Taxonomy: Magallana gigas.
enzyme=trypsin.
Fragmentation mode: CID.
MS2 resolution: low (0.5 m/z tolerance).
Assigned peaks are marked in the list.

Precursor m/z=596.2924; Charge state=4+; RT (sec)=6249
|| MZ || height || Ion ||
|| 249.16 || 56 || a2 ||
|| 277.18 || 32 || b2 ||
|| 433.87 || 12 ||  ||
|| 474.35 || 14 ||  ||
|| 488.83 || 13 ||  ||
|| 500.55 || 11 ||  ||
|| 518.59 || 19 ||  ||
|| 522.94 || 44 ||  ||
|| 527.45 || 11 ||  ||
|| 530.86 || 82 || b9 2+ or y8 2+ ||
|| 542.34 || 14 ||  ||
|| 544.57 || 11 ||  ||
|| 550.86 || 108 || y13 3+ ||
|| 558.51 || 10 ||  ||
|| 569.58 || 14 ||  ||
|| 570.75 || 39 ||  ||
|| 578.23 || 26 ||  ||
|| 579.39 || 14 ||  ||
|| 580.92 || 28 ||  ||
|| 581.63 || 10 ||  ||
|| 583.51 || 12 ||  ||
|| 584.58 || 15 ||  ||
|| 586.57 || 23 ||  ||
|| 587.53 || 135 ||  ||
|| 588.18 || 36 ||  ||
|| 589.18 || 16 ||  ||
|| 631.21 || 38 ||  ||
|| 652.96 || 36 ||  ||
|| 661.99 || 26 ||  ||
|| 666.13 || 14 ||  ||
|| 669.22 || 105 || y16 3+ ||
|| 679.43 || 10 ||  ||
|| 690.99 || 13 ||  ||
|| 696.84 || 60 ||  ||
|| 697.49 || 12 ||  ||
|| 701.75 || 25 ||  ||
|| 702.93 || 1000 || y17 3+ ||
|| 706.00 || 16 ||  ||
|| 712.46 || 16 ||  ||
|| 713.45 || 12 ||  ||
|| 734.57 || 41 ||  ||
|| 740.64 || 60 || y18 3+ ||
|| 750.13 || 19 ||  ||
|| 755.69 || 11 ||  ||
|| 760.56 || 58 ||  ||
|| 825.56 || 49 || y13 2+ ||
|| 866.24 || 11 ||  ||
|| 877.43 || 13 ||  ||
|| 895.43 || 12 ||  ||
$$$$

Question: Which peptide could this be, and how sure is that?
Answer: YLTNLKPETFDGHYNDIWR
Posterior probability: 0.99

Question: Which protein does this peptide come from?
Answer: Uncharacterized protein (CGI_10021278, K1QV99), residues 154 to 172.

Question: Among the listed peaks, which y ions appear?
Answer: y13, y16, y17 and y18.

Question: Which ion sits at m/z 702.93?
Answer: The signal at m/z 702.93 corresponds to y17 3+, namely the last 17 residues (TNLKPETFDGHYNDIWR), charge 3+.